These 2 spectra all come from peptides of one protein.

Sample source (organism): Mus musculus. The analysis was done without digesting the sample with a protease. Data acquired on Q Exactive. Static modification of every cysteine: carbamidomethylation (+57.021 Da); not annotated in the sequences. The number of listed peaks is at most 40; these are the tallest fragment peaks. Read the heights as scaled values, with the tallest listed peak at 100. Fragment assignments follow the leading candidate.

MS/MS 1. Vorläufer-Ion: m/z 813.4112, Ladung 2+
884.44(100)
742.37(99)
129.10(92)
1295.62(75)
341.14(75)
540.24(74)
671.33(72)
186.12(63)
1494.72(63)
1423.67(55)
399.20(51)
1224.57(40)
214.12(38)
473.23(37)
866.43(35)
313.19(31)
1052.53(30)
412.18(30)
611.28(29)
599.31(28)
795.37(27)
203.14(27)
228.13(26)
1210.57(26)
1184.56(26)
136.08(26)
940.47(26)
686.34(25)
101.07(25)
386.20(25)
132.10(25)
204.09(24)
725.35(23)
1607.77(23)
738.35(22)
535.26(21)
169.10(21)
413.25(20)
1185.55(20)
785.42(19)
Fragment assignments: 101.07 (immonium Q); 132.10 (y1+); 169.10 (internal-PA); 186.12 (a2+); 203.14 (y2+); 214.12 (b2+); 313.19 (y3-H2O+); 341.14 (internal-PAGD); 386.20 (internal-KAGE); 412.18 (internal-PAGDA); 413.25 (b4+); 540.24 (internal-PAGDAQ); 599.31 (b6+); 686.34 (b7+); 725.35 (y8-NH3+); 742.37 (y8+); 866.43 (b9-H2O+); 884.44 (b9+); 940.47 (y10+); 1052.53 (b11+); 1224.57 (b13+); 1295.62 (b14+); 1423.67 (b15+); 1494.72 (b16+)
Call: NVKAGESPTPAGDAQAI - confident

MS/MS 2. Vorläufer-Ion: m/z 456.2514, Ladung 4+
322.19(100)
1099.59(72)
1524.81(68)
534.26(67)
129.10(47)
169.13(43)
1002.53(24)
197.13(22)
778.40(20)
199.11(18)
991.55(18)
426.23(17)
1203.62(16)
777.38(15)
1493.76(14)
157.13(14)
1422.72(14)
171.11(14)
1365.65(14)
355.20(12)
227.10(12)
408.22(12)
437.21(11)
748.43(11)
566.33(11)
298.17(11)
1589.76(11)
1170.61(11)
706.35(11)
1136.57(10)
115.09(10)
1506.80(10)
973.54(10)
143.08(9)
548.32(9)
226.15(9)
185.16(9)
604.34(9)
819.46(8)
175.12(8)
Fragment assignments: 115.09 (internal-AA-CO); 143.08 (internal-AA); 169.13 (internal-PV-CO); 171.11 (a2+); 175.12 (y1+); 197.13 (internal-PV); 199.11 (b2+); 226.15 (internal-PK); 227.10 (internal-PE); 298.17 (b3+); 322.19 (y2+); 355.20 (internal-PEK); 426.23 (internal-PEKA); 437.21 (y3+); 534.26 (y4+); 566.33 (internal-PPKAAT); 706.35 (y6+); 777.38 (y7+); 1002.53 (y9+); 1099.59 (y10+); 1170.61 (y11+); 1506.80 (y14-H2O+); 1524.81 (y14+)
Call: TPVPEKAPPKAATPDFR - confident

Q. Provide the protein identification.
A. Myosin light chain kinase, smooth muscle (Mylk, Q6PDN3).